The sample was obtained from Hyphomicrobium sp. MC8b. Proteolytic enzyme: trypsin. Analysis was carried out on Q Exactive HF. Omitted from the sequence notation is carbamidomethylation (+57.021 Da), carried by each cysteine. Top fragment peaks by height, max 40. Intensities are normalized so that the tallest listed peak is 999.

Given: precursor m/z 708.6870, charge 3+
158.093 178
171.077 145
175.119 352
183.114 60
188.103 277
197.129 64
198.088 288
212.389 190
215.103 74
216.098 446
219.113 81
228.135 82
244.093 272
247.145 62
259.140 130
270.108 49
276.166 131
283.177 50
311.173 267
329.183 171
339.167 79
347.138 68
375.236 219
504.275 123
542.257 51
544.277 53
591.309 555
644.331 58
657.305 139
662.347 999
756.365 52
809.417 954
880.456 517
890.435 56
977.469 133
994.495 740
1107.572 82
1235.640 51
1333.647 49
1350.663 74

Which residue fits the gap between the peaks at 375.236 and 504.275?
The observed gap, 129.039, agrees with the residue mass of glutamate (E), 129.043.

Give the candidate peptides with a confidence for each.
1. NTINTMVDQLNAFASEVTR | near certain

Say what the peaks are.
y1-NH3 (158.093); y1 (175.119); a2 (188.103); b2-H2O (198.088); int VD (215.103); b2 (216.098); int AF (219.113); int IN (228.135); int DQ (244.093); y2-NH3 (259.140); y2 (276.166); b3-H2O (311.173); b3 (329.183); int NTM (347.138); y3 (375.236); y4 (504.275); b5 (544.277); y5 (591.309); y6-H2O (644.331); b6-H2O (657.305); y6 (662.347); b7-H2O (756.365); y7 (809.417); y8 (880.456); y9-NH3 (977.469); y9 (994.495); y10 (1107.572); y11 (1235.640); y12-NH3 (1333.647); y12 (1350.663)

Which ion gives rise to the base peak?
mz=662.347; ion=y6; description=the last 6 residues (ASEVTR), charge 1+

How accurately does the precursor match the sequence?
The expected m/z is 708.6845, making the error +3.5 ppm.

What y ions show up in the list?
y1, y2, y3, y4, y5, y6, y7, y8, y9, y10, y11 and y12.

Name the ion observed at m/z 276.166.
Identity of m/z 276.166: y2 - the last 2 residues (TR), charge 1+.